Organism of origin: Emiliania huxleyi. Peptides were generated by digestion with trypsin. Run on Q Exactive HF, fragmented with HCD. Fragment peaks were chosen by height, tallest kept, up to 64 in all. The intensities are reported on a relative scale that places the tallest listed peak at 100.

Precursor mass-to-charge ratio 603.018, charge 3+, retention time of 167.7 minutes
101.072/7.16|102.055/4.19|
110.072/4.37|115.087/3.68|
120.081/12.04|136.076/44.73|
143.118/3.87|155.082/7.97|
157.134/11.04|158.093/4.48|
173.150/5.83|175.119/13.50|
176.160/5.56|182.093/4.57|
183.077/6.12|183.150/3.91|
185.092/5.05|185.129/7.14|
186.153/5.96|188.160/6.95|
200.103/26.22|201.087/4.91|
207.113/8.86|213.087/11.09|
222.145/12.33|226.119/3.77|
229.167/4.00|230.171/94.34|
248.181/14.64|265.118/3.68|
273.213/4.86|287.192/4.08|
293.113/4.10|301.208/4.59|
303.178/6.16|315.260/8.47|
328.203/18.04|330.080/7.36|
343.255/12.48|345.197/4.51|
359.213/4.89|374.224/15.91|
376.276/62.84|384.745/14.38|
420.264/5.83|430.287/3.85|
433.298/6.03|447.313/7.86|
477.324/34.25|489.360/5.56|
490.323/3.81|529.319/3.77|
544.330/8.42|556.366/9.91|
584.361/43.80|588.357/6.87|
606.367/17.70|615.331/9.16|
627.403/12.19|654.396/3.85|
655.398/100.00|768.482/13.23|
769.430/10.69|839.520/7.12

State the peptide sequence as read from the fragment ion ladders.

Since the precursor at m/z 603.018 has charge 3+, its neutral mass is 1806.032 Da.

y ladder (C-terminus first), start = water + proton (19.018):
y1 376.276: +357.258 = K(+229.16)
y2 477.324: +101.048 = T
y3 606.367: +129.043 = E
y4 769.430: +163.063 = Y
From the final y ion to the whole peptide (MH+): 1037.61 = a gap of unknown composition

b series, reading in from the N-terminus, initial value a proton (1.007):
b1 287.192: +286.185 = G with the terminal +229.16
b2 374.224: +87.032 = S
b4 584.361: +210.137 = a gap that may be L/I + P (this step gives no order)
b5 655.398: +71.037 = A
b6 768.482: +113.084 = L/I
b7 839.520: +71.038 = A

Joining the ladders at b 839.520 and y 769.430: 199.10 = a gap that may be A + Q (this step gives no order)

Partial sequence: (tmt)-GS[210.137 Da]ALA[199.10 Da]YETK(tmt). L is written for L/I.

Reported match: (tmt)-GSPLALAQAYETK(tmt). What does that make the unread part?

PL accounts for the 210.137 gap (calc. 210.137).
QA accounts for the 199.10 gap (calc. 199.096).
The peptide's calculated mass is 1806.029 Da.

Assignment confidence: confident
Fragment assignments: y1 = 376.276; y2 = 477.324; y3 = 606.367; y4 = 769.430; b1 = 287.192; b2 = 374.224; b4 = 584.361; b5 = 655.398; b6 = 768.482; b7 = 839.520; y3-H2O = 588.357; a4 = 556.366; a5 = 627.403; int LA-CO = 157.134; int SP = 185.092; int LA = 185.129; int AQ = 200.103; int YE-CO = 265.118; int YE = 293.113; immonium Q = 101.072; immonium E = 102.055; immonium Y = 136.076; cleaved tag = 230.171